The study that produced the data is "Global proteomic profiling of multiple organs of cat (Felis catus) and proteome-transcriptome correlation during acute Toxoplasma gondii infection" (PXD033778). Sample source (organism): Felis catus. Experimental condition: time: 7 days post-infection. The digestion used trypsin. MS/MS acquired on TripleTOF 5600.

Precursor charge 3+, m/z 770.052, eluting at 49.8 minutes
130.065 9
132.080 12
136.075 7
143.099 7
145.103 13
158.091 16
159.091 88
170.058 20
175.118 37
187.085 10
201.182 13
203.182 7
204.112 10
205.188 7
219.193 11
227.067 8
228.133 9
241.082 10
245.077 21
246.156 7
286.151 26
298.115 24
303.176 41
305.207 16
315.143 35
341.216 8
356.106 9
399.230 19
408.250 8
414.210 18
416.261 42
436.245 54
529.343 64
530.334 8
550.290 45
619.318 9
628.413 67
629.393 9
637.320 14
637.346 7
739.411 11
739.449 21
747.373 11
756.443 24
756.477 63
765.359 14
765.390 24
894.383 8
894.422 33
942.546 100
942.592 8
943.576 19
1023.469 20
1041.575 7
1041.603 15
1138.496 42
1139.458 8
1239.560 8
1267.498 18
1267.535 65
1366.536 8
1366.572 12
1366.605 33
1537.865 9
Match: (+304.21)-MNSQEEDEVWQVIIGAR (confidence 99%)
Modifications: an iTRAQ 8-plex tag on the N-terminus; Chemical formula: C92[13C]7H158N27[15N]O33S; Calculated mass: 2307.1472 Da; Bond coverage: 16 of 16; Protein match: Direct IAP-binding protein with low pI (DIABLO, A0ABI8AHJ3); Neutral mass: 2307.134 Da; Stretches of unproven order: none
Peak identities:
158.091 → y1-NH3
159.091 → immonium W
175.118 → y1
227.067 → int ED-H2O
228.133 → int QV
245.077 → int ED
246.156 → y2
286.151 → y3-NH3
303.176 → y3
315.143 → int WQ
341.216 → int QVI
399.230 → y4-NH3
408.250 → a1
414.210 → int VWQ
416.261 → y4
436.245 → b1
529.343 → y5
550.290 → b2
619.318 → b3-H2O
628.413 → y6
637.320 → b3
739.449 → y7-NH3
747.373 → b4-H2O
756.477 → y7
765.390 → b4
894.422 → b5
942.546 → y8
1023.469 → b6
1041.603 → y9
1138.496 → b7
1267.535 → b8
1366.605 → b9